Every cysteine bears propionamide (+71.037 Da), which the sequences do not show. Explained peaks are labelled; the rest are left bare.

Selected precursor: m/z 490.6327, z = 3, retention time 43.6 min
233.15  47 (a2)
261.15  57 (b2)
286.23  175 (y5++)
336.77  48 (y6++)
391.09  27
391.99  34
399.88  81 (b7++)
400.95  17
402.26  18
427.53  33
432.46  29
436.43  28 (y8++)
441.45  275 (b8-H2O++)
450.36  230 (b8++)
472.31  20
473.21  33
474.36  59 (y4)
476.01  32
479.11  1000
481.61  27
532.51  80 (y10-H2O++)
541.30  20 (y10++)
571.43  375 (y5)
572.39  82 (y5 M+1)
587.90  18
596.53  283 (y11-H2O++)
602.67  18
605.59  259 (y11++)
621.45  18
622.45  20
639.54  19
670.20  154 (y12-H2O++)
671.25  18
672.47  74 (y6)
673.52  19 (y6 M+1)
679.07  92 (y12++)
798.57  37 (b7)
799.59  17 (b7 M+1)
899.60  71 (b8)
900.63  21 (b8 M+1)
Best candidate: LFKPLAQTPSVLR, 99%
Modified residues: none; Calculated mass: 1468.8766 Da; Precursor error: -0.2 ppm; Matched intensity: 65%; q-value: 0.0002

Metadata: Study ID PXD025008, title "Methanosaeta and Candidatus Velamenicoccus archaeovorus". Conditions of this sample: run type: fraction series; organism: Methanosaeta and Candidatus Velamenicoccus archaeovorus (enrichment culture); material: cells; medium: methanogenic medium with limonene as carbon source; extract: 10 000 S pellet (10kS cells); fraction: gel slice 04. The digesting enzyme was trypsin. For these measurements the instrument was LTQ Orbitrap Velos and fragmentation was done by CID. Fragments were measured at unit resolution, so match them within 0.5 m/z.